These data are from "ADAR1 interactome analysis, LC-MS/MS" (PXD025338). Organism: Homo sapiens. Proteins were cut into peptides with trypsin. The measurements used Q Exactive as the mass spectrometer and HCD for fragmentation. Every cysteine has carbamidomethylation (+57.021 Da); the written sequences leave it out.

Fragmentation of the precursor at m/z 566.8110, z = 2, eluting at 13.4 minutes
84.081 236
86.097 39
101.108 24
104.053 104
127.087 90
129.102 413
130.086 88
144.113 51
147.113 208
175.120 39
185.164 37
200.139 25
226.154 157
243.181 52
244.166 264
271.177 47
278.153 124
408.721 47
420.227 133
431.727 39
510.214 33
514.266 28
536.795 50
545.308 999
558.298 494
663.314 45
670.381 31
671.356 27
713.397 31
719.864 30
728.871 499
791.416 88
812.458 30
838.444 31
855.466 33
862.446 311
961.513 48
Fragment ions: y1 147.113, y2 278.153, y4 420.227, y6 663.314, y7 791.416, y8 862.446, y8^2 431.727, y9 961.513, b2 271.177, b6 713.397, b8 855.466, y1-H2O 129.102, y1-NH3 130.086, b8-NH3 838.444, a1 144.113, a2 243.181, precursor-NH3^2 558.298, immonium K-NH3 84.081, immonium K 101.108, immonium M 104.053
Top hit: K(+43.01)VAKQDAAMK
Confidence: fair
Other possibilities: (+43.01)-KVAKQDAAMK (speculative)
Protein's organism: Homo sapiens